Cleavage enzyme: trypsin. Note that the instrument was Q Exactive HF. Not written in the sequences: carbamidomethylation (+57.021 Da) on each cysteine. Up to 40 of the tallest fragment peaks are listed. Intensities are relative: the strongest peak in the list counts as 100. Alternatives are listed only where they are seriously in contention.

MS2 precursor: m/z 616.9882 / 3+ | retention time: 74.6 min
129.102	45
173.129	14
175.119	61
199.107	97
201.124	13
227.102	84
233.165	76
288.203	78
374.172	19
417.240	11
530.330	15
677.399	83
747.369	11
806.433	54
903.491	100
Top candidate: FIKDQDAGAPEFLELR
Match confidence: 95%
PTMs: none; Elemental formula: C84H129N21O26; Calculated mass: 1847.9418 Da
Assignments: y1 at 175.12; y2 at 288.20; y3 at 417.24; y4 at 530.33; y5 at 677.40; y6 at 806.43; y7 at 903.49; b6 at 747.37; a2 at 233.17; internal PE-28 at 199.11; internal PE at 227.10; internal PEF at 374.17